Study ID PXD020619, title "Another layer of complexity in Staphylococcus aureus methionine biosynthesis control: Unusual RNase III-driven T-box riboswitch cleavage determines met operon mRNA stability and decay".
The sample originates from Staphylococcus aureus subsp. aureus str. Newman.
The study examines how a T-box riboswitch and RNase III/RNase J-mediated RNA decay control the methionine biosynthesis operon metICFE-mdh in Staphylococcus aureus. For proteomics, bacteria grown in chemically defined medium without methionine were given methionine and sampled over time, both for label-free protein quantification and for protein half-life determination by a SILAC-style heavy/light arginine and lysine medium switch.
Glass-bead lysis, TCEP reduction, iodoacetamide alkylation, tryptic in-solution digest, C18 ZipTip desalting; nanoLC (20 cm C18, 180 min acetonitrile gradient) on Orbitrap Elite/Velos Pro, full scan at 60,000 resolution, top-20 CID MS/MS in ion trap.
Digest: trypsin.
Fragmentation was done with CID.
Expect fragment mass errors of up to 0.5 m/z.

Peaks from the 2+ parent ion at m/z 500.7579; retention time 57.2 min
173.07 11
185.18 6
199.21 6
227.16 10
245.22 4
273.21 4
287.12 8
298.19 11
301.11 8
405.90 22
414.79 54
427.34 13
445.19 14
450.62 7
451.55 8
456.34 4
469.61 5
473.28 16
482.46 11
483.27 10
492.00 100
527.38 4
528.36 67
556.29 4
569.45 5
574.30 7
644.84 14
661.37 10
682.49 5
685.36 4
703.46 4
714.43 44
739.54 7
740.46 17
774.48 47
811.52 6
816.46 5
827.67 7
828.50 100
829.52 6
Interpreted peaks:
- 173.07: b2
- 185.18: y1
- 287.12: b3
- 298.19: y2
- 405.90: y6-18(2+)
- 414.79: y6(2+)
- 427.34: y3
- 456.34: b4-17
- 473.28: b4
- 492.00: parent-18(2+)
- 528.36: y4
- 556.29: b5-18
- 574.30: b5
- 685.36: b6-18
- 703.46: b6
- 714.43: y5
- 811.52: y6-17
- 816.46: b7
- 828.50: y6
- 829.52: y6 M+1
Best match: TANWTEIR[Label:13C(6)15N(4)] (secure, 99%)
Mods: a heavy SILAC label on R8
Molecular formula: C37[13C]6H67N9[15N]4O14
Calculated mass: 999.5013 Da
Explained intensity: 71%
Organism: Staphylococcus aureus
Observed mass: 999.501 Da